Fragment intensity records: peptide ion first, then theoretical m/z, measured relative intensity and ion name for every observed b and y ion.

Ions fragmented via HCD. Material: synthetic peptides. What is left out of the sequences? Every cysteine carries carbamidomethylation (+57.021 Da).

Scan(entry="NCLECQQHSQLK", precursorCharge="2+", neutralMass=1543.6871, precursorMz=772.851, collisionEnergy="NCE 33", masses=[147.113, 260.197, 275.081, 388.165, 475.287, 612.346, 1028.494, 1157.537, 1270.621], heights=[321, 241, 1000, 412, 478, 226, 480, 689, 447], ion=["y1", "y2", "b2", "b3", "y4", "y5", "y8", "y9", "y10"])

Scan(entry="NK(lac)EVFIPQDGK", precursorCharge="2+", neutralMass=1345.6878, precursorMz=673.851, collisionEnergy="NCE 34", masses=[147.113, 204.134, 315.166, 319.161, 329.182, 444.209, 447.220, 543.277, 544.273, 616.830, 657.357, 690.346, 803.430, 804.425, 903.493, 1032.536], heights=[24, 58, 378, 104, 3, 210, 32, 68, 1000, 4, 125, 26, 7, 129, 110, 106], ion=["y1", "y2", "b2", "y3", "y6^2+", "b3", "y4", "b4", "y5", "y10^2+", "y6", "b5", "b6", "y7", "y8", "y9"])

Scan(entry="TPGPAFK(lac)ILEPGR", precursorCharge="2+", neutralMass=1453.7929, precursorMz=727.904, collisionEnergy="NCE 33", masses=[175.119, 199.108, 232.140, 256.129, 329.193, 353.182, 424.219, 442.764, 458.236, 571.320, 600.343, 628.854, 677.380, 684.404, 771.404, 884.520, 997.572, 1031.588, 1102.625, 1126.614, 1199.678, 1256.700], heights=[140, 182, 18, 103, 1000, 27, 33, 17, 347, 522, 318, 91, 585, 661, 42, 681, 23, 605, 298, 54, 366, 797], ion=["y1", "b2", "y2", "b3", "y3", "b4", "b5", "y7^2+", "y4", "y5", "y10^2+", "y11^2+", "y12^2+", "y6", "b7", "y7", "b9", "y8", "y9", "b10", "y10", "y11"])

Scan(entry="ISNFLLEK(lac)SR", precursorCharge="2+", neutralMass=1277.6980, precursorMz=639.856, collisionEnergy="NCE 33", masses=[175.119, 201.123, 262.151, 315.166, 462.235, 462.267, 575.319, 591.310, 704.394, 817.478, 964.546, 1078.589, 1165.621], heights=[216, 180, 103, 186, 127, 242, 34, 550, 1000, 782, 373, 289, 439], ion=["y1", "b2", "y2", "b3", "b4", "y3", "b5", "y4", "y5", "y6", "y7", "y8", "y9"])

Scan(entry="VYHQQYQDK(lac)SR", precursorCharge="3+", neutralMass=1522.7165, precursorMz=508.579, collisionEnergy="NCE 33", masses=[175.119, 462.267, 528.257, 577.294, 656.315, 705.353, 868.416], heights=[624, 473, 307, 1000, 329, 681, 296], ion=["y1", "y3", "b4", "y4", "b5", "y5", "y6"])

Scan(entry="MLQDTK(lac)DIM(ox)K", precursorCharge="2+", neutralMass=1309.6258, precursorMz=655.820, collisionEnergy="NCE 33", masses=[147.113, 245.132, 294.148, 373.190, 407.232, 412.215, 522.259, 589.265, 722.375, 823.423, 904.408, 938.450, 1066.509, 1179.593], heights=[706, 519, 551, 161, 401, 76, 490, 87, 346, 498, 69, 1000, 472, 116], ion=["y1", "b2", "y2", "b3", "y3", "y6^2+", "y4", "b5", "y5", "y6", "b7", "y7", "y8", "y9"])

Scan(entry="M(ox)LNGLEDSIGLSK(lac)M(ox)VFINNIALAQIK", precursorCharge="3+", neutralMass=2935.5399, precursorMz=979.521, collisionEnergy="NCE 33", masses=[147.113, 260.197, 261.127, 375.170, 388.255, 432.191, 459.293, 545.275, 572.377, 643.414, 756.498, 789.345, 870.541, 876.377, 984.584, 989.461, 1046.482, 1097.668, 1159.566, 1244.736, 1246.598, 1343.805, 1490.840], heights=[384, 332, 407, 202, 312, 253, 762, 230, 489, 893, 337, 126, 317, 220, 1000, 127, 305, 702, 331, 965, 151, 425, 194], ion=["y1", "y2", "b2", "b3", "y3", "b4", "y4", "b5", "y5", "y6", "y7", "b7", "y8", "b8", "y9", "b9", "b10", "y10", "b11", "y11", "b12", "y12", "y13"])

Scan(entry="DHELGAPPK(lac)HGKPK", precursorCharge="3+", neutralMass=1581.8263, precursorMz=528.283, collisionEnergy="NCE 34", masses=[147.113, 244.166, 253.093, 382.136, 429.282, 480.785, 544.814, 552.241, 566.341, 601.356, 623.278, 863.510, 960.562, 1088.621], heights=[238, 430, 807, 578, 284, 1000, 130, 169, 219, 170, 602, 548, 276, 129], ion=["y1", "y2", "b2", "b3", "y4", "y8^2+", "y10^2+", "b5", "y5", "y11^2+", "b6", "y7", "y8", "y10"])

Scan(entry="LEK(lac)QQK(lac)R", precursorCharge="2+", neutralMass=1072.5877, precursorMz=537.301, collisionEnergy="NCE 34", masses=[175.119, 243.134, 316.180, 375.235, 416.238, 443.250, 480.759, 503.294, 571.309, 631.352, 699.367, 831.468, 960.511], heights=[212, 171, 8, 181, 229, 128, 21, 422, 11, 712, 8, 1000, 381], ion=["y1", "b2", "y4^2+", "y2", "y5^2+", "b3", "y6^2+", "y3", "b4", "y4", "b5", "y5", "y6"])

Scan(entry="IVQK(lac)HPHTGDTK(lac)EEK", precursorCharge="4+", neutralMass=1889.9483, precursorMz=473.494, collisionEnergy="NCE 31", masses=[147.113, 203.103, 213.160, 236.125, 276.155, 304.840, 339.700, 341.218, 353.685, 395.872, 405.195, 405.198, 411.198, 490.233, 558.762, 560.273, 593.295, 593.304, 605.314, 607.288, 675.818, 678.393, 706.362, 743.886, 775.876, 821.389, 839.905, 878.410, 979.458, 1213.570], heights=[913, 55, 490, 50, 400, 163, 42, 72, 281, 128, 348, 348, 42, 41, 95, 93, 1000, 1000, 345, 365, 138, 125, 191, 82, 518, 84, 213, 69, 63, 31], ion=["y1", "y3^2+", "b2", "y5^3+", "y2", "b7^3+", "b5^2+", "b3", "y5^2+", "b10^3+", "y10^3+", "y3", "y6^2+", "y8^2+", "y9^2+", "y13^3+", "y14^3+", "b10^2+", "y4", "y10^2+", "y11^2+", "b5", "y5", "b12^2+", "y12^2+", "y6", "y13^2+", "y7", "y8", "y10"])

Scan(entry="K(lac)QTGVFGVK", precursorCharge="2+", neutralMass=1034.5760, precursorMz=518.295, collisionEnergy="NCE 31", masses=[147.113, 244.129, 246.181, 303.203, 329.182, 354.208, 367.198, 395.708, 418.237, 430.230, 445.243, 450.271, 549.340, 586.320, 606.361, 707.409, 790.409, 835.467, 889.478], heights=[563, 27, 99, 228, 480, 18, 21, 11, 39, 123, 22, 265, 62, 37, 269, 1000, 5, 299, 15], ion=["y1", "b4^2+", "y2", "y3", "b2", "y7^2+", "b6^2+", "b7^2+", "y8^2+", "b3", "b8^2+", "y4", "y5", "b5", "y6", "y7", "b7", "y8", "b8"])